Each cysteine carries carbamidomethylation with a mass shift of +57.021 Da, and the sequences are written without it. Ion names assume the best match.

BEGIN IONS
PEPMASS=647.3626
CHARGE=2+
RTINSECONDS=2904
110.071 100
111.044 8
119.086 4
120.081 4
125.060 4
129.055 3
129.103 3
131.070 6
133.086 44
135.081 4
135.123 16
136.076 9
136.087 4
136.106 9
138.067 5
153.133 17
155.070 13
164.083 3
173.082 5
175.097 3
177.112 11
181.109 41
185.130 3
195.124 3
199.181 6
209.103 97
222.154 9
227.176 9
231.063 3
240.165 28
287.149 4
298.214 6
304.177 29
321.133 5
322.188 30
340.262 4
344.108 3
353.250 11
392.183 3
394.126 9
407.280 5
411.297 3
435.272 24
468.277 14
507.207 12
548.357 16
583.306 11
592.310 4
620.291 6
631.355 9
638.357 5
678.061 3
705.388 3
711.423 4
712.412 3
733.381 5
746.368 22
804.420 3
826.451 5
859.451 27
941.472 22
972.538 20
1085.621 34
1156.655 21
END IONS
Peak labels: 153.13 -> y1 | 240.17 -> y2 | 353.25 -> y3 | 468.28 -> y4 | 583.31 -> y5 | 746.37 -> y6 | 859.45 -> y7 | 972.54 -> y8 | 1085.62 -> y9 | 1156.66 -> y10 | 209.10 -> b2 | 322.19 -> b3 | 435.27 -> b4 | 548.36 -> b5 | 711.42 -> b6 | 826.45 -> b7 | 941.47 -> b8 | 135.12 -> y1-H2O | 136.11 -> y1-NH3 | 222.15 -> y2-H2O | 304.18 -> b3-H2O | 181.11 -> a2 | 407.28 -> a4 | 638.36 -> p-H2O++ | 185.13 -> int. AL | 199.18 -> int. LI-CO | 227.18 -> int. LI | 231.06 -> int. DD | 298.21 -> int. ALI | 340.26 -> int. LII | 392.18 -> int. IYD | 394.13 -> int. YDD | 411.30 -> int. ALII | 507.21 -> int. IYDD | 110.07 -> immonium H | 136.08 -> immonium Y
Candidate peptides: {"HALIIYDDLSK[Label:13C(6)]": "99%"}
Formula: C53[13C]6H94N14O18 | Monoisotopic mass: 1292.7072 Da | Matched intensity: 80% | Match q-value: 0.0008 | Precursor neutral mass: 1292.711 Da

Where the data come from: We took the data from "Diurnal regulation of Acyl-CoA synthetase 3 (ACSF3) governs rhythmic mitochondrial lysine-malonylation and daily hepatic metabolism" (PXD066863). The sample was prepared from Mus musculus. The study asks how the mitochondrial enzyme ACSF3 drives daily rhythms of protein lysine malonylation and hepatic metabolism. Livers from control shRNA and Acsf3 knockdown mice were collected around the clock, spiked with a common heavy SILAC liver reference, and malonylated peptides were enriched and quantified. Sample conditions: material: liver; genotype: Acsf3 knockdown (sh-Acsf3); time: 21 hour; extract: anti-malonyl-lysine antibody enrichment; spike-in: heavy SILAC liver reference mix. enzyme=trypsin. Setup: Orbitrap Exploris 480, HCD.